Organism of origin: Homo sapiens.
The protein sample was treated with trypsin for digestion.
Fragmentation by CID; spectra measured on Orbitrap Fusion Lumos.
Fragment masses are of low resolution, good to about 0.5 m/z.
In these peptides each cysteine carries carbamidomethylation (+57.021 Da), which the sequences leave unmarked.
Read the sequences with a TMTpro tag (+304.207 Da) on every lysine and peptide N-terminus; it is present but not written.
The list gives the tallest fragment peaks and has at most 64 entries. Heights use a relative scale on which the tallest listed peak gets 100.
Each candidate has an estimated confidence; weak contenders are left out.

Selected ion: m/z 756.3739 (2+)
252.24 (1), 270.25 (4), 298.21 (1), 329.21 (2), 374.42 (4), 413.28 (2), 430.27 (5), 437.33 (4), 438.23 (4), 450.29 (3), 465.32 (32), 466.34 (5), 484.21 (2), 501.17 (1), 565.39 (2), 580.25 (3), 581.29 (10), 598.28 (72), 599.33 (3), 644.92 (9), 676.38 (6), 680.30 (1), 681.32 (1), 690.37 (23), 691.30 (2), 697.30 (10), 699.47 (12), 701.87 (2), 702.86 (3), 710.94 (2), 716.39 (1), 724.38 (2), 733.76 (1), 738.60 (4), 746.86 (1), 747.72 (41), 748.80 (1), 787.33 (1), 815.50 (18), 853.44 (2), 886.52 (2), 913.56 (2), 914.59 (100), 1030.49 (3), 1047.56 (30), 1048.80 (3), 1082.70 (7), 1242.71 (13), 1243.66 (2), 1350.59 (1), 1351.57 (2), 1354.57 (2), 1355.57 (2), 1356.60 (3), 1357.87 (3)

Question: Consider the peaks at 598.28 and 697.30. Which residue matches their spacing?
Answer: Spacing 99.02 -> valine (V), residue mass 99.07.

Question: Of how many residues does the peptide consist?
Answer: 11 residues in total.

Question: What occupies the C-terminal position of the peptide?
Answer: Asparagine [N].

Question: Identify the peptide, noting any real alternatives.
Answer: CPPGVVPACHN (0.99)

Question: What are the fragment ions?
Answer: y2 (270.25), y3 (430.27), y5 (598.28), y6 (697.30), y10 (1047.56), b1 (465.32), b4 (716.39), b5 (815.50), b6 (914.59), b8 (1082.70), b9 (1242.71), b10²⁺ (690.37), y5-H2O (580.25), y5-NH3 (581.29), y10-NH3 (1030.49), b4-NH3 (699.47), a1 (437.33), a6 (886.52), parent-H2O²⁺ (747.72), b1 isotope (466.34), y5 isotope (599.33), b9 isotope (1243.66)

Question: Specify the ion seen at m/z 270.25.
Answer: At m/z 270.25 the ion is y2, which denotes the last 2 residues (HN), charge 1+.

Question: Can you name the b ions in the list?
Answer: b1, b4, b5, b6, b8, b9 and b10.